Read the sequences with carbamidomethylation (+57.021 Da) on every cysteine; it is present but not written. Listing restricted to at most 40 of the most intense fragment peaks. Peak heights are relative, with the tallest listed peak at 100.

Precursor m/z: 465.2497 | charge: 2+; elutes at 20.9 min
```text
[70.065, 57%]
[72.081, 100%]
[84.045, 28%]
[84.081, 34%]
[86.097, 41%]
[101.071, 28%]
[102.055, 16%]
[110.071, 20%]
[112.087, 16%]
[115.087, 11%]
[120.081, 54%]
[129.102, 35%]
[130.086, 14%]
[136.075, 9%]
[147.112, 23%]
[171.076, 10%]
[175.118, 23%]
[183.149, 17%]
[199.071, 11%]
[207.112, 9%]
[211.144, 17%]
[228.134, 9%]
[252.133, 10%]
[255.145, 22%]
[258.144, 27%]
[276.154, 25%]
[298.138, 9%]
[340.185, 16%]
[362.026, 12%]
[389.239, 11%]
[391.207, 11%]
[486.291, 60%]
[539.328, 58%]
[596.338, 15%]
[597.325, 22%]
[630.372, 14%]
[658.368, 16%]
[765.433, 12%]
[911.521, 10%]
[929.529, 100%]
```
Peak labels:
147.112	y1 +K
276.154	y2 +E
389.239	y3 +L
486.291	y4 +P
129.102	y1-H2O
130.086	y1-NH3
258.144	y2-H2O
596.338	y5-H2O
597.325	y5-NH3
199.071	b2-H2O
298.138	b3-H2O
102.055	a1
183.149	internal-PL-CO
211.144	internal-PL
228.134	internal-VQ
340.185	internal-PLE
70.065	Imm-P
72.081	Imm-V
84.045	Imm-E-H2O
84.081	Imm-K-NH3
86.097	Imm-L/I
101.071	Imm-Q
Suggested sequence: ESVQPLEK
Est. probability: 99%
Other possibilities: none found
Mass error: -1.8 ppm | Bonds covered: 4 of 7 | Species: Schistosoma mansoni | Neutral mass: 928.485 Da

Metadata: Species of origin: Schistosoma mansoni. Experimental condition: material: male posterior third (back end); time: adult, 45 days after mouse infection; sex: male. The digest was prepared with trypsin.